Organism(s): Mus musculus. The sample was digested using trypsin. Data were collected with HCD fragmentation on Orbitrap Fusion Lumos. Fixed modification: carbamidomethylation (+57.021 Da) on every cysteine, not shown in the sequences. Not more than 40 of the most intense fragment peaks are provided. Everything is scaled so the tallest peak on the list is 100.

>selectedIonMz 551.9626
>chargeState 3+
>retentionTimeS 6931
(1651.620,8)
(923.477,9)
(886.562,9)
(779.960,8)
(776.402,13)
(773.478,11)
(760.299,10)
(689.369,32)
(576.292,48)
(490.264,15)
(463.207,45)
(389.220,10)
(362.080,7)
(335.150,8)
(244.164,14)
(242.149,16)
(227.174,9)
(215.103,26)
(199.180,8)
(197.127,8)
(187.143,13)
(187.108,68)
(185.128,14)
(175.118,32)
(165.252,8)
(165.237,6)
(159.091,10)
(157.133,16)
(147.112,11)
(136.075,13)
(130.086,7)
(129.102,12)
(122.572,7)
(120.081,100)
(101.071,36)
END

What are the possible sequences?
ITQFLQFSLIQCR (very strong)

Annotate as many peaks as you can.
Q immonium at 101.071, F immonium at 120.081, y1 at 175.118, a2 at 187.143, b2-H2O at 197.127, LI-CO internal at 199.180, LI internal at 227.174, LQ internal at 242.149, y2 at 335.150, QFL internal at 389.220, y3 at 463.207, b4 at 490.264, y4 at 576.292, y5 at 689.369, y6 at 776.402, y7 at 923.477

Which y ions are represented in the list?
y1, y2, y3, y4, y5, y6 and y7.